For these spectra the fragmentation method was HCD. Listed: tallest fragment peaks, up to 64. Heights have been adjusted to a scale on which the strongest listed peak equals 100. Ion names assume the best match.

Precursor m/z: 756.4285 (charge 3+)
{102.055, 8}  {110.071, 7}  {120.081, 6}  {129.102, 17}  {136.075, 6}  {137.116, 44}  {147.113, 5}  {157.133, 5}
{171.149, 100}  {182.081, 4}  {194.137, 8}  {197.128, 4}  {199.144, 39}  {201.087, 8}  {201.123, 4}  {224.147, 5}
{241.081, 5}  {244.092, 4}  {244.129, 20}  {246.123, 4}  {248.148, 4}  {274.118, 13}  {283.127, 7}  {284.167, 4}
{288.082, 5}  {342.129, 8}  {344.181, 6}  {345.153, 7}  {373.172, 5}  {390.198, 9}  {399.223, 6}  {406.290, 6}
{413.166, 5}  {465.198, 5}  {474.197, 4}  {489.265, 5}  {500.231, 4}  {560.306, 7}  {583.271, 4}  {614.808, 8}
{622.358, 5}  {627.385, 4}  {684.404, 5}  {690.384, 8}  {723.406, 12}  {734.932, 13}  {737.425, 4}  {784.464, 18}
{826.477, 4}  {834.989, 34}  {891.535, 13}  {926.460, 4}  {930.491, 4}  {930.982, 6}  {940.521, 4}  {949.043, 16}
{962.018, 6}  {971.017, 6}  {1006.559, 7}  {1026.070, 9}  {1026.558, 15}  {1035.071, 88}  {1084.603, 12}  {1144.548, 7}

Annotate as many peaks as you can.
147.11 y1 +K, 390.20 y3 +NE, 489.27 y4 +V, 560.31 y5 +A, 627.39 y11²⁺, 684.40 y12²⁺ +N, 734.93 y13²⁺ +T, 784.46 y14²⁺ +V, 834.99 y15²⁺ +T, 891.54 y16²⁺ +L, 949.04 y17²⁺ +D, 1006.56 y18²⁺ +D, 1035.07 y19²⁺ +G, 690.38 y19³⁺, 1084.60 y20²⁺ +V, 723.41 y20³⁺, 199.14 b2 +VV, 129.10 y1-H2O, 373.17 y3-NH3, 826.48 y15-NH3²⁺, 940.52 y17-NH3²⁺, 1026.07 y19-H2O²⁺, 1026.56 y19-NH3²⁺, 171.15 a2, 201.12 int TV, 244.09 int NE, 288.08 int GDD, 102.06 imm(E)

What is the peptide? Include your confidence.
VVGDDLTVTNPKRIAKAVNEK
Confidence: 0.99
Other possibilities: nothing close